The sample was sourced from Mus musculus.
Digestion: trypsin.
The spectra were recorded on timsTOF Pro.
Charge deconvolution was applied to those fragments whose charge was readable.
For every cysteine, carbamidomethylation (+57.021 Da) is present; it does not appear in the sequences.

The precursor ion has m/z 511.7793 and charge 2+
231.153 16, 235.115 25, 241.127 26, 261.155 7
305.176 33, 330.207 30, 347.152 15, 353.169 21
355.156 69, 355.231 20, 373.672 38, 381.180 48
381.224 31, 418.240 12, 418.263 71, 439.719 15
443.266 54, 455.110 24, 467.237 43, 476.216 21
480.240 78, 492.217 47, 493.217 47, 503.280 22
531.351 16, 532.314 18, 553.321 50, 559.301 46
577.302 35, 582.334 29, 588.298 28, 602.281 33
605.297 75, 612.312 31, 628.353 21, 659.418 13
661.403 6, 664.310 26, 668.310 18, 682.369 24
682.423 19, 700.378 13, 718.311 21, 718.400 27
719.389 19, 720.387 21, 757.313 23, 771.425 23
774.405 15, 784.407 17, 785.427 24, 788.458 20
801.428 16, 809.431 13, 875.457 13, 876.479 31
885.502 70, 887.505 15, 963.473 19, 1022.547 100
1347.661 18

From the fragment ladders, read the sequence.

The precursor ion (m/z 511.7793, charge 2+) has a neutral mass of 1021.544 Da.

y series, reading in from the C-terminus, initial value water plus a proton (19.018):
y(n) 305.176: +286.158 = unidentified residues
y(n) 418.263: +113.087 = L/I
y(n) 531.351: +113.088 = L/I
y(n) 659.418: +128.067 = Q
y(n) 788.458: +129.040 = E
y(n) 885.502: +97.044 = P
The gap from the last y ion to the whole peptide (MH+) is 137.05, which corresponds to H

b fragments, read from the N-terminus, starting with one proton (1.007):
b2 235.115: +234.108 = a gap (could be A + Y, or F + S, or H + P, in either order)
b4 492.217: +257.102 = a gap (could be A + W, or C(+57.02) + P, or E + Q, in either order)
b5 605.297: +113.080 = L/I
b6 718.400: +113.103 = L/I
Step from the final b ion to the whole peptide (MH+ - H2O): 286.14 = unidentified residues

Partial sequence: HPEQLL{286.158}. Mass does not tell L from I, so L stands for either.

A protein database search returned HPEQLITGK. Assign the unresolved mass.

The gap of 286.158 is TGK, calculated 286.164.
Calculated mass 1021.556 Da; observed 1021.544 Da.

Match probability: 0.99
Identified fragments:
- 305.176: y(3)
- 418.263: y(4)
- 531.351: y(5)
- 659.418: y(6)
- 330.207: y(6)(2+)
- 788.458: y(7)
- 885.502: y(8)
- 235.115: b(2)
- 492.217: b(4)
- 605.297: b(5)
- 718.400: b(6)
- 771.425: y(7)-NH3
- 700.378: b(6)-H2O
- 801.428: b(7)-H2O
- 503.280: p-NH3(2+)
- 355.231: int. QLI